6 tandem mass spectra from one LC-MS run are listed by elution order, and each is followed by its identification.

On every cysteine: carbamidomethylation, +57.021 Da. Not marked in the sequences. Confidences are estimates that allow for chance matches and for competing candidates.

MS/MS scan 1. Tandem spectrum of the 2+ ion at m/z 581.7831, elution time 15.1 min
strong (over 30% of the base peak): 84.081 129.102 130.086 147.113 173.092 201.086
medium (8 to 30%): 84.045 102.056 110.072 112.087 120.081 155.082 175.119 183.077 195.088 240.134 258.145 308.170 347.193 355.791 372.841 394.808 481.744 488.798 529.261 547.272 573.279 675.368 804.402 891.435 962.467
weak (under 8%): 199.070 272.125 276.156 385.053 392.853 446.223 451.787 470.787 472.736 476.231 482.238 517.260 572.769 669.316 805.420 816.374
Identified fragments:
  84.081 imm. K-NH3
  129.102 y1-H2O
  173.092 a2
  201.086 b2
  147.113 y1
  130.086 y1-NH3
  547.272 y5
  102.056 a1
  675.368 y6
  573.279 precursor-NH3²⁺
  891.435 y8
  183.077 b2-H2O
  258.145 y2-H2O
  84.045 imm. E-H2O
  529.261 y5-H2O
  962.467 y9
  347.193 y3
  481.744 y9²⁺
  804.402 y7
  276.156 y2
  517.260 y10²⁺
  446.223 y8²⁺
  572.769 precursor-H2O²⁺
  272.125 b3
  816.374 b8
  472.736 y9-H2O²⁺
  476.231 y4
  669.316 b7-H2O
Top hit: EAASEKAEAEK
Probability: 99%
Modified residues: none

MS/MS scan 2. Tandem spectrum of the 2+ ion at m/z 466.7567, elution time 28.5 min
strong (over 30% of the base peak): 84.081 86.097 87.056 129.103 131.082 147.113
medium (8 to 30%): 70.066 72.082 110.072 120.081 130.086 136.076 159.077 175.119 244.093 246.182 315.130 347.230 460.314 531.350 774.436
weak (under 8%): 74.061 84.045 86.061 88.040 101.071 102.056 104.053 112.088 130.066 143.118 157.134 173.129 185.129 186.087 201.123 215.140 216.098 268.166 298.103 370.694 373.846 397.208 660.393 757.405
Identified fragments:
  131.082 a2
  84.081 imm. K-NH3
  87.056 imm. N
  86.097 imm. L/I
  129.103 y1-H2O
  147.113 y1
  159.077 b2
  72.082 imm. V
  347.230 y3
  130.086 y1-NH3
  315.130 int(ANE)
  774.436 y7
  531.350 y5
  244.093 int(NE)
  246.182 y2
  460.314 y4
  84.045 imm. E-H2O
  102.056 imm. E
  660.393 y6
  173.129 int(TV-CO)
  185.129 int(AL)
  216.098 int(NE-CO)
  757.405 y7-NH3
  186.087 int(AN)
  74.061 imm. T
  201.123 int(TV)
  215.140 int(LT)
  157.134 int(AL-CO)
Top hit: SANEALTVK
Probability: 99%
Modified residues: none

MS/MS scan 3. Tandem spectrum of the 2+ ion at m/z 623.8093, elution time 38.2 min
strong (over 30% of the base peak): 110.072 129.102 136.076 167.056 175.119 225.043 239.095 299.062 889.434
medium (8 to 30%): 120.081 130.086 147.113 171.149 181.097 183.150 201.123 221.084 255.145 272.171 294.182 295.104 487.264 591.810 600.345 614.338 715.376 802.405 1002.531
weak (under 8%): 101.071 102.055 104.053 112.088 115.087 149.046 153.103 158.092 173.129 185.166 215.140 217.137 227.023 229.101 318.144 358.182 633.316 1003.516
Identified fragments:
  889.434 y8
  175.119 y1
  181.097 b2-CH4SO
  600.345 y5
  272.171 y2
  1002.531 y9
  591.810 precursor-CH4SO²⁺
  802.405 y7
  255.145 y2-NH3
  294.182 b3-CH4SO
  487.264 y4
  715.376 y6
  158.092 y1-NH3
  104.053 imm. M
  358.182 b3
  112.088 imm. R-NH3
Top hit: M[Oxidation]PISSDLTNPR
Probability: 99%
Modified residues: oxidation on M1

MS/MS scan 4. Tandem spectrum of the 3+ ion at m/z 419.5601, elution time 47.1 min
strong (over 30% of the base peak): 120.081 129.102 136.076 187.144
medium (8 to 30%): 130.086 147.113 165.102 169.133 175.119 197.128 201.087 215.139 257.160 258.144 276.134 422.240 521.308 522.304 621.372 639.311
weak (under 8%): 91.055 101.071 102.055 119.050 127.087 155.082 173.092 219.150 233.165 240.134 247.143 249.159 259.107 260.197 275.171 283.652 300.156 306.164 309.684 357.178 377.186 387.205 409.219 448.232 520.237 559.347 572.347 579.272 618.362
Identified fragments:
  136.076 imm. Y
  120.081 imm. F
  129.102 y1-H2O
  422.240 y3
  258.144 y2-NH3
  147.113 y1
  169.133 int(PV-CO)
  276.134 int(FQ)
  165.102 b3-H2O²⁺
  197.128 int(PV)
  521.308 y4
  201.087 int(AE)
  130.086 y1-NH3
  639.311 b5
  257.160 y2-H2O
  101.071 imm. Q
  275.171 y2
  102.055 imm. E
  618.362 y5
  247.143 int(VF)
  309.684 y5²⁺
  173.092 int(AE-CO)
  219.150 int(VF-CO)
  409.219 b7-H2O²⁺
Top hit: FKAEYPVFQK
Probability: 99%
Modified residues: none

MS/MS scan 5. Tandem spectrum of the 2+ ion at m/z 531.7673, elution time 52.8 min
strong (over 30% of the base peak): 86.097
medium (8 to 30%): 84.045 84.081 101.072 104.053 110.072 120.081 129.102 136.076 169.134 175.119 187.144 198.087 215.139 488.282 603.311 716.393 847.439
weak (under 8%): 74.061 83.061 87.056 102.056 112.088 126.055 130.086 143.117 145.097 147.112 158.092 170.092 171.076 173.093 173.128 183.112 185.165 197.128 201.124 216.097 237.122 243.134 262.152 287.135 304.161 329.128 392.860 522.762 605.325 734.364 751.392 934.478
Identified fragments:
  86.097 imm. L/I
  175.119 y1
  603.311 y5
  488.282 y4
  104.053 imm. M
  847.439 y7
  84.045 imm. E-H2O
  101.072 a1
  716.393 y6
  215.139 int(IE-CO)
  198.087 b2-H2O
  522.762 precursor-H2O²⁺
  158.092 y1-NH3
  329.128 b3-H2O
  304.161 y2
  102.056 imm. E
  934.478 y8
  112.088 imm. R-NH3
  287.135 y2-NH3
  216.097 b2
  243.134 int(IE)
Top hit: QSMLDAIER
Probability: 99%
Modified residues: none

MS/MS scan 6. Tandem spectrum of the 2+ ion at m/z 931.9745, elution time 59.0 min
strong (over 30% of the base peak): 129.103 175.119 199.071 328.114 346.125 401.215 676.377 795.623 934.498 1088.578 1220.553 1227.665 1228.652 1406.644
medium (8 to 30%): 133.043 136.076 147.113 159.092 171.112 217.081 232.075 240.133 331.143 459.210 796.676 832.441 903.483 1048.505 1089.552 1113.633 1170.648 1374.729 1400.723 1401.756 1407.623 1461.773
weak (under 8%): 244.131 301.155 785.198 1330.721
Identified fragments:
  1227.665 y12
  129.103 y1-H2O
  1461.773 y14
  1113.633 y10
  331.143 b3
  1374.729 y13
  1170.648 y11
  903.483 y8
  133.043 imm. C(cam)
  171.112 b2
  147.113 y1
  832.441 y7
Top hit: VACASFGGPIAVIRDDSK
Probability: 99%
Modified residues: only the fixed ones

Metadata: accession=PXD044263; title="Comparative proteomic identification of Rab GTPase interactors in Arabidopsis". Species: Arabidopsis thaliana. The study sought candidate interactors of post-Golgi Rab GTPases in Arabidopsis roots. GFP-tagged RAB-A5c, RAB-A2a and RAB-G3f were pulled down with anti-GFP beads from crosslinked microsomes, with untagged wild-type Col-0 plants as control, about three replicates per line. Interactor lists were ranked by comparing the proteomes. Liquid-grown seedling roots treated with NAA; DTSSP crosslinking, microsome solubilisation in CHAPS, anti-GFP magnetic bead co-IP; short SDS-PAGE, in-gel trypsin digestion; C18 nanoLC 60 min gradient, Q Exactive HF, top-12 HCD. Recorded for this sample: strain: Col-0; material: roots; treatment: naphthyl acetic acid; dose: 5 µM; time: 3 days after treatment (17 days growth); medium: 0.3x Murashige and Skoog, 1% sucrose, liquid; extract: anti-GFP co-immunoprecipitation of crosslinked microsomes. The enzyme used for digestion was trypsin.